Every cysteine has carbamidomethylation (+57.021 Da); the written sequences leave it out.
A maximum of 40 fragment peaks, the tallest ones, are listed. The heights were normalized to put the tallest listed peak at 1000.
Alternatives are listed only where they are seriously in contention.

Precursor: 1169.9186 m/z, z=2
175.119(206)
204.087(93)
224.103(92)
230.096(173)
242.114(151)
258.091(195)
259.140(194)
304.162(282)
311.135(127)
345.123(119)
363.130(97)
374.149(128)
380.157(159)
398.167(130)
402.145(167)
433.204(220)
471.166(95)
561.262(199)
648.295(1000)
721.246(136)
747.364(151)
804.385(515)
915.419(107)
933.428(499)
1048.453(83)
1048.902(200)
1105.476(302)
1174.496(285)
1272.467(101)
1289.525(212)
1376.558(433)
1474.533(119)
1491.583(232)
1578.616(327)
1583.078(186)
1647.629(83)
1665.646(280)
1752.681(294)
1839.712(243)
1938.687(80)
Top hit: SGPCSSSSDSDS[Phospho]GDEGVSQEER, probability 0.99
Formula: C83H132N27O48PS | Calculated mass: 2337.8176 Da | Backbone bonds with an ion: 14 of 21 | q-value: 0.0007 | Protein match: Isoform 2 of NF-kappa-B inhibitor beta (NFKBIB, Q15653-2) | Species: Homo sapiens | Measured neutral mass: 2337.823 Da
Peaks accounted for: 175.12 (y1) | 224.10 (b3-H2O) | 230.10 (internal-PC-CO) | 242.11 (b3) | 258.09 (internal-PC) | 304.16 (y2) | 345.12 (internal-PCS) | 374.15 (a4) | 402.15 (b4) | 433.20 (y3) | 471.17 (b5-H2O) | 561.26 (y4) | 648.30 (y5) | 747.36 (y6) | 804.39 (y7) | 915.42 (y8-H2O) | 933.43 (y8) | 1048.45 (y9) | 1048.90 (y20-H3PO4^2+) | 1105.48 (y10) | 1174.50 (y11-H3PO4) | 1272.47 (y11) | 1289.53 (y12-H3PO4) | 1376.56 (y13-H3PO4) | 1474.53 (y13) | 1491.58 (y14-H3PO4) | 1578.62 (y15-H3PO4) | 1665.65 (y16-H3PO4) | 1752.68 (y17-H3PO4) | 1839.71 (y18-H3PO4)

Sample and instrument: Origin (species): Homo sapiens. Sample conditions: strain: U2OS; material: cells; genotype: stable HA-RelA expression; treatment: etoposide; dose: 50 µM; time: 120 min; medium: DMEM with 10% FBS; extract: anti-HA RelA immunoprecipitation, TiO2 phosphopeptide enrichment. The digestion used trypsin. Spectra from Q Exactive HF, fragmentation method HCD.